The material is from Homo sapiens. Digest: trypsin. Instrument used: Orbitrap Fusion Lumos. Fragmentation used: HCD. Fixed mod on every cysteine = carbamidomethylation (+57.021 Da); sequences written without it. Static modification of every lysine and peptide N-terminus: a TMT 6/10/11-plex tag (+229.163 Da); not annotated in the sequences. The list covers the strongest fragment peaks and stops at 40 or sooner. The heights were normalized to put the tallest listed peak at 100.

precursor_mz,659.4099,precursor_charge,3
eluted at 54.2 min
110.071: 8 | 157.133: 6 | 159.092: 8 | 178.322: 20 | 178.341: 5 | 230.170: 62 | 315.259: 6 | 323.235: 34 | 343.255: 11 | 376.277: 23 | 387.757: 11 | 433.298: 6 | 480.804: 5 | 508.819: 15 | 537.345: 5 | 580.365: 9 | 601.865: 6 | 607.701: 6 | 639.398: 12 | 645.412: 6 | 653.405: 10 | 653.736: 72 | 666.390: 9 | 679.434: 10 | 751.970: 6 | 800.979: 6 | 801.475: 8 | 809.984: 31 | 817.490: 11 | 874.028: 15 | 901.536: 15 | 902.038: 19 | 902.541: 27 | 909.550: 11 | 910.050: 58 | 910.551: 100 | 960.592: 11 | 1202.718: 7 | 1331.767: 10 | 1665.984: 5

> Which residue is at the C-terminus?
K, lysine.

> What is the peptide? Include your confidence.
LMKELEEIRK (very strong, 99%)

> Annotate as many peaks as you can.
230.170	tag ion
315.259	a1
323.235	y3²⁺
343.255	b1
376.277	y1
387.757	y4²⁺
480.804	b4²⁺
508.819	y6²⁺
537.345	b5²⁺
601.865	b6²⁺
653.405	p-H2O³⁺
653.736	p-NH3³⁺
666.390	b7²⁺
751.970	y8²⁺
800.979	b9²⁺
801.475	b9²⁺ iso1
817.490	y9²⁺
960.592	b4
1202.718	b6
1331.767	b7

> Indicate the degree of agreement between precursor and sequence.
Compared with the calculated m/z (659.4109), the error amounts to -1.5 ppm.